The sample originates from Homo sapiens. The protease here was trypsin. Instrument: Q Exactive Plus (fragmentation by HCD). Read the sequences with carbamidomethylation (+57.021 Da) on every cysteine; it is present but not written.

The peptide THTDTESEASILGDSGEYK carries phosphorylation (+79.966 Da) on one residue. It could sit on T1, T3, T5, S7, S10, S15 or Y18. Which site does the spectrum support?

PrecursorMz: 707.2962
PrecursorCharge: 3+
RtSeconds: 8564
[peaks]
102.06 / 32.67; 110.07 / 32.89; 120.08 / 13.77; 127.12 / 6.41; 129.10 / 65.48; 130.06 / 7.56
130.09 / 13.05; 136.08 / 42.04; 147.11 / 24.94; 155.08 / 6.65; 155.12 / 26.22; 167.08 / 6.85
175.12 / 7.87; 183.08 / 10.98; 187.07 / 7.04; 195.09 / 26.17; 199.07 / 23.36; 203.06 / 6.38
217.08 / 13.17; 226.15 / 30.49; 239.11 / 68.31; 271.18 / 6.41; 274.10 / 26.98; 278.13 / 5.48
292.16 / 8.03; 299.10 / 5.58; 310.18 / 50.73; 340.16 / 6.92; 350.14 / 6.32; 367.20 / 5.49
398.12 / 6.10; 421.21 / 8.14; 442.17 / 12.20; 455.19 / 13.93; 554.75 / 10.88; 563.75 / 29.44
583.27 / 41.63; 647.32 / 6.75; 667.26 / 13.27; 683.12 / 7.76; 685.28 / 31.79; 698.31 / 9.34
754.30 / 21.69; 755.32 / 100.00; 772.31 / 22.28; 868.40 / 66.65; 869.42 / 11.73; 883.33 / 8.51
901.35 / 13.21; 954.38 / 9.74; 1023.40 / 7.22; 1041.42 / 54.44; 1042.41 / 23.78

S10, not S7, is consistent with b7 at 772.31 and b8 at 901.35. The ion evidence from b6 at 685.28, b7 at 772.31 and b8 at 901.35 matches a modified S10 and not a modification on T5. Supporting ion data: y5 at 583.27, y7 at 755.32 and y8 at 868.40. Fit: S10, not S15. THTDTESEAS(ph)ILGDSGEYK, with S10 as the site.

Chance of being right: 95%
Peak annotations:
755.32: y7
239.11: b2
868.40: y8
129.10: y1-H2O
1041.42: b10-H3PO4
310.18: y2
136.08: imm Y
583.27: y5
110.07: imm H
102.06: imm E
685.28: b6
274.10: int SGE
147.11: y1
199.07: int TD-H2O
772.31: b7
754.30: b7-H2O
455.19: b4
667.26: b6-H2O
901.35: b8
217.08: int TD
130.09: y1-NH3
442.17: b8-H2O^2
954.38: b9-H2O
883.33: b8-H2O
421.21: y3-H2O
292.16: y2-H2O
187.07: int GE
340.16: b3
203.06: int DS
350.14: int GEY